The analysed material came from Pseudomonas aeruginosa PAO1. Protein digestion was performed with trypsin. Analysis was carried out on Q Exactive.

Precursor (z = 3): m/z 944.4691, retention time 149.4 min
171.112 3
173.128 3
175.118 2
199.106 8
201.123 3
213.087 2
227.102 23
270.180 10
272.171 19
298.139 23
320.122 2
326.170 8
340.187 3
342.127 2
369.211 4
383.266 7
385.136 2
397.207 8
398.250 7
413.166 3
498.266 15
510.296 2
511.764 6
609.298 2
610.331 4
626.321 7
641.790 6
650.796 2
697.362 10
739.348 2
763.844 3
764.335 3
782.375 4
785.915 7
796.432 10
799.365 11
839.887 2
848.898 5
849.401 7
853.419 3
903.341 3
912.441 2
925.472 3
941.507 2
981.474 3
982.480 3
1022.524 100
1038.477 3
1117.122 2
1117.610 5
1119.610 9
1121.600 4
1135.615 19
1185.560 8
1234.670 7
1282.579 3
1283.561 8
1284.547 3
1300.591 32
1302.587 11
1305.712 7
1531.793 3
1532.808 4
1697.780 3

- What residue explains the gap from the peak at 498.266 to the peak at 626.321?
  Difference 128.055, in line with glutamine (Q) (residue mass 128.059).

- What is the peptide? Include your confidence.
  {"QRIPDGDAQGFDPEAVLPEVAQPEPR": "firm, 99%"}

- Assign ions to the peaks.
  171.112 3 int. AV
173.128 3 n/a
175.118 2 y1
199.106 8 int. PE-CO
201.123 3 n/a
213.087 2 int. PD
227.102 23 int. PE
270.180 10 n/a
272.171 19 y2
298.139 23 int. PEA
320.122 2 int. GFD
326.170 8 int. IPD
340.187 3 int. LPE
342.127 2 int. DPE
369.211 4 n/a
383.266 7 n/a
385.136 2 int. PDGD
397.207 8 int. PEAV
398.250 7 b3
413.166 3 int. DPEA
498.266 15 y4
510.296 2 n/a
511.764 6 y9 2+
609.298 2 y5-NH3
610.331 4 b5
626.321 7 y5
641.790 6 b12-H2O 2+
650.796 2 b12 2+
697.362 10 y6
739.348 2 n/a
763.844 3 b14 2+
764.335 3 n/a
782.375 4 b7
785.915 7 n/a
796.432 10 y7
799.365 11 b15 2+
839.887 2 b16-H2O 2+
848.898 5 b16 2+
849.401 7 b16 2+ 13C
853.419 3 b8
903.341 3 n/a
912.441 2 n/a
925.472 3 y8
941.507 2 n/a
981.474 3 b9
982.480 3 b9 13C
1022.524 100 y9
1038.477 3 n/a
1117.122 2 n/a
1117.610 5 y10-H2O
1119.610 9 n/a
1121.600 4 n/a
1135.615 19 y10
1185.560 8 b11
1234.670 7 y11
1282.579 3 b12-H2O
1283.561 8 b12-NH3
1284.547 3 n/a
1300.591 32 b12
1302.587 11 n/a
1305.712 7 y12
1531.793 3 y14
1532.808 4 y14 13C
1697.780 3 n/a

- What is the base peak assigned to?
  Peak at m/z 1022.524, assigned y9: the last 9 residues (PEVAQPEPR), charge 1+.

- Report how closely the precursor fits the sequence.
  theoretical_mz=944.4701; error=-1.1 ppm.

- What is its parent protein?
  ATP-dependent RNA helicase RhlE (rhlE, Q9I689), residues 370 to 395.

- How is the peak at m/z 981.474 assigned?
  Identity of m/z 981.474: b9 - the first 9 residues (QRIPDGDAQ), charge 1+.